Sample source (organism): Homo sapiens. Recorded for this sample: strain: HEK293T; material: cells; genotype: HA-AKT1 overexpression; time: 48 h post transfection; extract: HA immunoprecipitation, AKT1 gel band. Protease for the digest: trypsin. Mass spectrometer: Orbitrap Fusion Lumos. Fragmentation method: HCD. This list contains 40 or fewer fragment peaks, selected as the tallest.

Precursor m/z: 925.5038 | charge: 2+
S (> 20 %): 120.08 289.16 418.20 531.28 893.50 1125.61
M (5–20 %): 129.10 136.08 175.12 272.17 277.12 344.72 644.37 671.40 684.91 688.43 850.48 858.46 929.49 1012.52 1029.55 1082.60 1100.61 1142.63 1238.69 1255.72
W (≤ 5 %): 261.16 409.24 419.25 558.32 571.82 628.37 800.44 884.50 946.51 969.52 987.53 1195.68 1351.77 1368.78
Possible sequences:
1. (fo)-LFELILM(ox)EEIRFPR [high]
Theoretical neutral mass: 1848.9808 Da
Mass error: +6.6 ppm
Explained intensity: 73%
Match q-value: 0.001
Peak identities: 120.08 [imm. F]; 175.12 [y1+]; 261.16 [a2+]; 272.17 [y2+]; 277.12 [int(FE)]; 289.16 [b2+]; 418.20 [b3+]; 531.28 [b4+]; 558.32 [y4-NH3+]; 644.37 [b5+]; 671.40 [y5-NH3+]; 688.43 [y5+]; 800.44 [y6-NH3+]; 893.50 [p-CH4SO++]; 929.49 [y7-NH3+]; 946.51 [y7+]; 1029.55 [y8-CH4SO+]; 1142.63 [y9-CH4SO+]; 1255.72 [y10-CH4SO+]